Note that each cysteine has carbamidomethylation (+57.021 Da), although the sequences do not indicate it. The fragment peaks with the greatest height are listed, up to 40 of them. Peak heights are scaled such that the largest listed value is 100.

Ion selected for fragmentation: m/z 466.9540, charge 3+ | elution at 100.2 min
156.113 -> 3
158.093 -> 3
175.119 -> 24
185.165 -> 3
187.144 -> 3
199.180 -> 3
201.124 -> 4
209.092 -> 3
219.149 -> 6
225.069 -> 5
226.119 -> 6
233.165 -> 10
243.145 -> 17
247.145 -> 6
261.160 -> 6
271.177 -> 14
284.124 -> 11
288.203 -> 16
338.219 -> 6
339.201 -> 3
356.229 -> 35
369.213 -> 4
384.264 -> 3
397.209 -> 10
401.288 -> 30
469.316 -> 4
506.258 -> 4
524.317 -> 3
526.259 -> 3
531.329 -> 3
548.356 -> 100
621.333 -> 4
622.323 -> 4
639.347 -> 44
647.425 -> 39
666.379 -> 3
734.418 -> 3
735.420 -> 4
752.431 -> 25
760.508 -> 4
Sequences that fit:
* NKIPADIVFIIR 0.99
Modifications: none
Molecular formula: C66H111N17O16
Monoisotopic mass: 1397.8395 Da
Residues whose order the peaks leave open: N1-K2, P4-A5
Ions assigned:
158.09 y1-NH3
175.12 y1
219.15 int VF-CO
226.12 b2-NH3
233.17 int FI-CO
243.15 b2
247.15 int VF
261.16 int FI
271.18 y2-NH3
284.12 int PAD
288.20 y2
338.22 b3-H2O
339.20 b3-NH3
356.23 b3
384.26 y3-NH3
397.21 int IPAD
401.29 y3
524.32 b5
531.33 y4-NH3
548.36 y4
621.33 b6-H2O
622.32 b6-NH3
639.35 b6
647.43 y5
734.42 b7-H2O
752.43 b7
760.51 y6

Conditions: The biological material was derived from Bombyx mori. Recorded for this sample: material: whole animal; time: egg, freshly laid (white); stage: egg. Digested with trypsin. The fragmentation method was HCD, and the measurements were made on Orbitrap Exploris 480.